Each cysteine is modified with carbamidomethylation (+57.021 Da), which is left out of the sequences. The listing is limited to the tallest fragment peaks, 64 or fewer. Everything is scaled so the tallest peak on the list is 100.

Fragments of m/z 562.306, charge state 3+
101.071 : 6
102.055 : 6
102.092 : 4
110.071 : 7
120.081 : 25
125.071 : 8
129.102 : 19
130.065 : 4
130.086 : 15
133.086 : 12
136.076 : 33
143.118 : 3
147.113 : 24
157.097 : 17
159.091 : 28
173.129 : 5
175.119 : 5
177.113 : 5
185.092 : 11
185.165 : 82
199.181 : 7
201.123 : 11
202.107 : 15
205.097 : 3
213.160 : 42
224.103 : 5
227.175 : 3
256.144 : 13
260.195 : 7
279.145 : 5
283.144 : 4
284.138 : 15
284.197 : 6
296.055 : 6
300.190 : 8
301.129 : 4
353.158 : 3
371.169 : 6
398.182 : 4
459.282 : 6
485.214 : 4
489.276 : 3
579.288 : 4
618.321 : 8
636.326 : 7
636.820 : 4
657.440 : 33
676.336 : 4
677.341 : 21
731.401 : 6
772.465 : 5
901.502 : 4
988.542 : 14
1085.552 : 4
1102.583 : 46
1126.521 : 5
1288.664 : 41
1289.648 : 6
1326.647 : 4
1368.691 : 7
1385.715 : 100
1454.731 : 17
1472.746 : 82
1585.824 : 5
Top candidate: VLSPWNSEDARGLLK
Confidence: firm, 99%
Modifications: none
Intensity explained: 76%
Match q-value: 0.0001
Neutral mass: 1683.896 Da
Order taken from the database: A10-L13
Fragment ions:
- imm(E), 102.055
- y(1)-H2O, 129.102
- y(1)-NH3, 130.086
- y(1), 147.113
- int SP-CO, 157.097
- imm(W), 159.091
- int LS-CO, 173.129
- int SP, 185.092
- a(2), 185.165
- int LL-CO, 199.181
- int LS, 201.123
- b(2), 213.160
- int LL, 227.175
- int PW-CO, 256.144
- y(2), 260.195
- int PW, 284.138
- int GLL, 284.197
- b(3), 300.190
- int WN, 301.129
- int SPW-H2O, 353.158
- int SPW, 371.169
- int PWN, 398.182
- int SPWN, 485.214
- y(11)-NH3^2, 636.326
- y(6), 657.440
- y(7), 772.465
- y(8), 901.502
- y(9), 988.542
- y(10)-NH3, 1085.552
- y(10), 1102.583
- y(11), 1288.664
- y(12)-NH3, 1368.691
- y(12), 1385.715
- y(13)-H2O, 1454.731
- y(13), 1472.746
- y(14), 1585.824

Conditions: The biological material was derived from Danio rerio. Sample conditions: material: larval heads. The proteins had been digested by trypsin. Data were collected on Q Exactive. Multiply charged fragments may be listed at their singly charged m/z, since the data were charge-deconvoluted.